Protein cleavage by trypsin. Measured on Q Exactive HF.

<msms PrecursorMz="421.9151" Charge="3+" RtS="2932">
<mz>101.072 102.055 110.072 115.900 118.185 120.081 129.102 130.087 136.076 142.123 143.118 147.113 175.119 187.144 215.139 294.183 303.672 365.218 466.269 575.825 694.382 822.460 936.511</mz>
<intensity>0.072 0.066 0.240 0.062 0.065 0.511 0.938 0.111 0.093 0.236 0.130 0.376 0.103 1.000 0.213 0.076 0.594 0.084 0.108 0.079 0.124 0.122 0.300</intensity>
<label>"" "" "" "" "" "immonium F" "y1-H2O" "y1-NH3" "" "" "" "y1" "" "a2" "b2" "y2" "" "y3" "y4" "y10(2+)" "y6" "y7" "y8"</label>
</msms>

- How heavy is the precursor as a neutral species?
  1262.723 Da, i.e. (m/z − 1.00728) × 3.

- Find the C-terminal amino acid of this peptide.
  Lysine, symbol K.

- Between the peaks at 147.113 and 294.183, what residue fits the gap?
  A residue mass of 147.068, that of phenylalanine (F), matches the observed gap of 147.070.

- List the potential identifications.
  ITINKDLTAFK
Match probability: 99%

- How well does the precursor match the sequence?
  We calculate m/z 421.9151, so the error is 0.0 ppm.

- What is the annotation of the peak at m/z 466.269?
  You are looking at y4 at m/z 466.269, which corresponds to the last 4 residues (TAFK), charge 1+.

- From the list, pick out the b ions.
  b2.